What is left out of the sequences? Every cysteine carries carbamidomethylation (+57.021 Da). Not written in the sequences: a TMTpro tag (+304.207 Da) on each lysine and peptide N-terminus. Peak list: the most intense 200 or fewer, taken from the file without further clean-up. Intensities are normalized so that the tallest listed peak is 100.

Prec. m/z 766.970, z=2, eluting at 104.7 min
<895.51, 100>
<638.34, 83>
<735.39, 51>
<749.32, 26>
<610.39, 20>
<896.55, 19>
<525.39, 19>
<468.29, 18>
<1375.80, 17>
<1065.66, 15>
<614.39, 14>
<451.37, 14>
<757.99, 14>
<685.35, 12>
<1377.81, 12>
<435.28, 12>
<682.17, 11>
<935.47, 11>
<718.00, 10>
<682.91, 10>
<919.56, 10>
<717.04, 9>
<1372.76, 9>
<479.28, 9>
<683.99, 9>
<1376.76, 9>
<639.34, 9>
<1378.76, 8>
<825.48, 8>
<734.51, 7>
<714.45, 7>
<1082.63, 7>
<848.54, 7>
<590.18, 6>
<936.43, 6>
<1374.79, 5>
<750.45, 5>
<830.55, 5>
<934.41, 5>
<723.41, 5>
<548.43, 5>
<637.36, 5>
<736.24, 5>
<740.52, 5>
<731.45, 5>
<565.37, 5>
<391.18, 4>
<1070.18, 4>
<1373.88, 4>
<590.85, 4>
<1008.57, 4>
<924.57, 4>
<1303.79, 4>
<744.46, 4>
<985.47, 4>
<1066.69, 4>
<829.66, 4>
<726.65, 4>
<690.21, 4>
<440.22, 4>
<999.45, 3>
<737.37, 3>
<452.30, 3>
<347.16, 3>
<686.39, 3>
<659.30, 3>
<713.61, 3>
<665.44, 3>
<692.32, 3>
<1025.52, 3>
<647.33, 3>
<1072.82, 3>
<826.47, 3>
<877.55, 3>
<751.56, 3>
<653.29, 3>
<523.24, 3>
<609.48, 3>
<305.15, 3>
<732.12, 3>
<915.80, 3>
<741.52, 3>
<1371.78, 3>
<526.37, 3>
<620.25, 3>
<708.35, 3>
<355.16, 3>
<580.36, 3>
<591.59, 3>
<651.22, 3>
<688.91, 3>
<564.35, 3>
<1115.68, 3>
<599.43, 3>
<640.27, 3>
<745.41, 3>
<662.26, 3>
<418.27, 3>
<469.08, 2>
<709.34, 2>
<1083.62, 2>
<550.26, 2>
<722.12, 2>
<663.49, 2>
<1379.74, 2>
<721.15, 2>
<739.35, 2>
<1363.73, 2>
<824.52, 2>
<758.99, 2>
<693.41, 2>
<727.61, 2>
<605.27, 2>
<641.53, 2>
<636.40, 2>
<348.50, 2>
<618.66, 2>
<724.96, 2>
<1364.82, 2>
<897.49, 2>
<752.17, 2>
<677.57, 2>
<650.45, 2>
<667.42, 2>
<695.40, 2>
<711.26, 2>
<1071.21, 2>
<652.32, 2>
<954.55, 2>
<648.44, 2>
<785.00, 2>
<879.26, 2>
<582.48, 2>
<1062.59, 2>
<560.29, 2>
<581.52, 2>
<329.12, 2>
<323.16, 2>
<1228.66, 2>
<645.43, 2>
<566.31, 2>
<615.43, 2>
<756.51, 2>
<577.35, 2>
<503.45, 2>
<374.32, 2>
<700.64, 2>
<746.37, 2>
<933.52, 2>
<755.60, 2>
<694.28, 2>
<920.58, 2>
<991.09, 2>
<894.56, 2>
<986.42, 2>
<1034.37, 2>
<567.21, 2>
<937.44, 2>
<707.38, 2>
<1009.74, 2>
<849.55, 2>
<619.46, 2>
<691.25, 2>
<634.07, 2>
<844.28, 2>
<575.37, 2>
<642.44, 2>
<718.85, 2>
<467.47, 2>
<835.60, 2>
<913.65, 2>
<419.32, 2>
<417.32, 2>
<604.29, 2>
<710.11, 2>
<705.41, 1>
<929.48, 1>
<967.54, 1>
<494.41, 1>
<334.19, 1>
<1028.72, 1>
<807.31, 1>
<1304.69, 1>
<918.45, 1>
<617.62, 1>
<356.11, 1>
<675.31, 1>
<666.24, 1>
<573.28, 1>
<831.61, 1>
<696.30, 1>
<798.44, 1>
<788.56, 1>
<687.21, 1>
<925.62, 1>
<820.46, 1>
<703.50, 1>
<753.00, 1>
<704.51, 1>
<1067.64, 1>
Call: YGIPLAYK
ID confidence: 0.99
Modified residues: only the fixed ones
Chemical formula: C62[13C]14H119N11[15N]4O17
Protein: Serine/threonine-protein kinase Nek1 (NEK1, Q96PY6)
Residues: 315-322
Taxon: Homo sapiens
Measured neutral mass: 1531.925 Da
Ion assignments: y1 = 451.37, y2 = 614.39, y3 = 685.35, y5 = 895.51, y6 = 1008.57, y7 = 1065.66, b1 = 468.29, b2 = 525.39, b3 = 638.34, b4 = 735.39, b5 = 848.54, b6 = 919.56, b7 = 1082.63, y3-H2O = 667.42, b5-H2O = 830.55, a3 = 610.39, prec-H2O++ = 757.99, y1 13C = 452.30, b2 13C = 526.37, y2 13C = 615.43, b3 13C = 639.34, y3 13C = 686.39, b4 13C = 736.24, b5-H2O 13C = 831.61, b5 13C = 849.55, y5 13C = 896.55, b6 13C = 920.58, y6 13C = 1009.74, y7 13C = 1066.69, b7 13C = 1083.62

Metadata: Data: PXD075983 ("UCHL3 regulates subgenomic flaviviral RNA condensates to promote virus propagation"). Species sampled: Homo sapiens. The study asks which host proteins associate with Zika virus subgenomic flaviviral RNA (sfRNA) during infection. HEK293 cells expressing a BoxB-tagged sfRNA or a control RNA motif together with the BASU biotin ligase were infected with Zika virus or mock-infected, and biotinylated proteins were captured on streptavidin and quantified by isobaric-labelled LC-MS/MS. Protease for the digest: trypsin. Fragmentation by CID; spectra measured on Q Exactive HF. The fragment scans are low resolution (about ±0.5 m/z).